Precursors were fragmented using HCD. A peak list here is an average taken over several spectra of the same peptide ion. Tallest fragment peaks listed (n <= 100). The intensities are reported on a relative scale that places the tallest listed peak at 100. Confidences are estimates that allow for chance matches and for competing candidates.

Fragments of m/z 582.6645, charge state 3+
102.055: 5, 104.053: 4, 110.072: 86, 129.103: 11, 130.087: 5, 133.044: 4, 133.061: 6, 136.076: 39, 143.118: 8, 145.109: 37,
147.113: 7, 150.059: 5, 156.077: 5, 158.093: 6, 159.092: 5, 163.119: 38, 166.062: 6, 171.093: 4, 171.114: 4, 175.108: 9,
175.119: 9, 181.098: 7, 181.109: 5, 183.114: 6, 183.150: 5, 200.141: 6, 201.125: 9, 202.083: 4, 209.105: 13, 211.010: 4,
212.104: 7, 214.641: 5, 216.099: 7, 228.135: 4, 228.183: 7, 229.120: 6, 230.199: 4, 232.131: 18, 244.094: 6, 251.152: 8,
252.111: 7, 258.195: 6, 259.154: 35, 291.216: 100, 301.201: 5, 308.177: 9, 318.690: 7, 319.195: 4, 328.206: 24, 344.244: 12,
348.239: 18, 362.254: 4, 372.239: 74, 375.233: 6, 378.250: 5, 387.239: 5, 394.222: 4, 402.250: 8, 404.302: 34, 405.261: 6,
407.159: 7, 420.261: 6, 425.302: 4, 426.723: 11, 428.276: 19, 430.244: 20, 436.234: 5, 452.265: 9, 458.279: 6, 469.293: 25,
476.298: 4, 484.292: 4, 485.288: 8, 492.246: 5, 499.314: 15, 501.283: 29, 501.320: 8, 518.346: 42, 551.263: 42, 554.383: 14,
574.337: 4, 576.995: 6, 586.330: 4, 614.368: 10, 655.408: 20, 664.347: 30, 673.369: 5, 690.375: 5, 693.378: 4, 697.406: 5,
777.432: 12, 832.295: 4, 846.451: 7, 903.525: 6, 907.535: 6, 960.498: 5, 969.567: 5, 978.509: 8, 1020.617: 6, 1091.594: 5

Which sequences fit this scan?
(itraq4)-YQDILSNLHNLK(itraq4) [secure]

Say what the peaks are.
110.072 is Imm-H; 136.076 is Imm-Y; 145.109 is cleaved tag; 183.114 is int. LS-H2O; 200.141 is int. NL-CO; 201.125 is int. LS; 202.083 is int. SN; 216.099 is int. QD-CO; 228.135 is int. NL; 229.120 is int. DI; 244.094 is int. QD; 251.152 is int. LH; 252.111 is int. HN; 291.216 is y_1; 308.177 is b_1; 328.206 is y_4(2+); 404.302 is y_2; 436.234 is b_2; 485.288 is y_7(2+); 501.320 is y_3-NH3; 518.346 is y_3; 551.263 is b_3; 576.995 is prec-NH3(3+); 655.408 is y_4; 664.347 is b_4; 777.432 is b_5; 846.451 is b_6-H2O; 960.498 is b_7-H2O; 969.567 is y_7; 978.509 is b_7; 1091.594 is b_8

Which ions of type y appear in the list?
y1, y2, y3, y4 and y7.